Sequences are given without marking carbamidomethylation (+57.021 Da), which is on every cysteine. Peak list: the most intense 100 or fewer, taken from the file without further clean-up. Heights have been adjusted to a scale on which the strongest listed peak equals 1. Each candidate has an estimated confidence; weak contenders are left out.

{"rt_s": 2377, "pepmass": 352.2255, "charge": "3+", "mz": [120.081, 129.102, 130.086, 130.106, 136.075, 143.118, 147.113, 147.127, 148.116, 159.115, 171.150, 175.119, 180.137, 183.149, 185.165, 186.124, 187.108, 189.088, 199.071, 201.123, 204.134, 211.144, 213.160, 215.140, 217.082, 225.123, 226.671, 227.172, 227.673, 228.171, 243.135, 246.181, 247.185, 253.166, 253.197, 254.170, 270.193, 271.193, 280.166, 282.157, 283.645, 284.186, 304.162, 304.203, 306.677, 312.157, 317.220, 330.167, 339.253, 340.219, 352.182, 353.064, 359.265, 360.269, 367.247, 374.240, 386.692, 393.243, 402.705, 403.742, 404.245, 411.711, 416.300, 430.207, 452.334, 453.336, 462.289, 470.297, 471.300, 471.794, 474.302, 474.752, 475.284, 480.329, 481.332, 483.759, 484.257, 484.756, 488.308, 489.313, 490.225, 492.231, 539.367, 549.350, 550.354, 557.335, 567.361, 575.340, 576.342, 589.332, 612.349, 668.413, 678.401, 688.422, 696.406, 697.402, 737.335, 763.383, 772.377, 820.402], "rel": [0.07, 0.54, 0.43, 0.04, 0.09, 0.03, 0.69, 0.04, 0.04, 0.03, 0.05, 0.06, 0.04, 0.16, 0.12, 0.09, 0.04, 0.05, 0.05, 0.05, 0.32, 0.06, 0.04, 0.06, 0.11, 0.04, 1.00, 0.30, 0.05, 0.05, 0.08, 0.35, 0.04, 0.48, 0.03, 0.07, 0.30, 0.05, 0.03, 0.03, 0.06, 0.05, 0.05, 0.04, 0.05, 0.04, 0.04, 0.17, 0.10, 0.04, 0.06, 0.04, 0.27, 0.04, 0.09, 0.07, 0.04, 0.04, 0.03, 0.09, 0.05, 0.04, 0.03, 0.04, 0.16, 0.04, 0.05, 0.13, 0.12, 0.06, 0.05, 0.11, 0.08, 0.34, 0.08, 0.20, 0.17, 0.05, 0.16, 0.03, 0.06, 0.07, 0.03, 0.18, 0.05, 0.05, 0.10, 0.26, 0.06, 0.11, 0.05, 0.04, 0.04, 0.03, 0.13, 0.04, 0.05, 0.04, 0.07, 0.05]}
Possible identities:
1) LRPLSELVK 99%
Molecular formula: C48H87N13O13 | Calculated monoisotopic mass: 1053.6546 Da | Bond coverage: 7 of 8 | Order taken from the database: L1-R2
Fragment assignments: 129.102 y1-H2O, 130.086 y1-NH3, 130.106 y1-H2O iso1, 147.113 y1, 148.116 y1 iso1, 175.119 b3-H2O++, 180.137 y3++, 183.149 internal PL-CO, 185.165 internal LV-CO, 189.088 internal SE-CO, 199.071 internal SE-H2O, 201.123 internal LS, 211.144 internal PL, 213.160 internal LV, 215.140 internal EL-CO, 217.082 internal SE, 225.123 internal EL-H2O, 228.171 y2-H2O, 243.135 internal EL, 246.181 y2, 247.185 y2 iso1, 253.166 b2-NH3, 254.170 b2-NH3 iso1, 270.193 b2, 271.193 b2 iso1, 284.186 b5++, 312.157 internal LSE-H2O, 330.167 internal LSE, 339.253 a3, 359.265 y3, 360.269 y3 iso1, 367.247 b3, 393.243 y7++, 452.334 a4, 453.336 a4 iso1, 462.289 y8-H2O++, 470.297 y4-H2O, 480.329 b4, 481.332 b4 iso1, 488.308 y4, 489.313 y4 iso1, 539.367 a5, 549.350 b5-H2O, 550.354 b5-H2O iso1, 557.335 y5-H2O, 567.361 b5, 575.340 y5, 576.342 y5 iso1, 668.413 a6, 678.401 b6-H2O, 688.422 y6, 696.406 b6

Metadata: Sample origin: Dicentrarchus labrax. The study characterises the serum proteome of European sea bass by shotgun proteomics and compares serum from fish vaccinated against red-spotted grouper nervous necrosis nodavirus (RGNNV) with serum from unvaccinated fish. Serum proteins run briefly into SDS-PAGE, excised as a single band, trypsin digested; peptides separated by reverse-phase nanoLC (Vanquish Neo) and analysed label-free on an Orbitrap Exploris 480. Sample details: material: blood serum. Digested with trypsin. Source instrument: Orbitrap Exploris 480.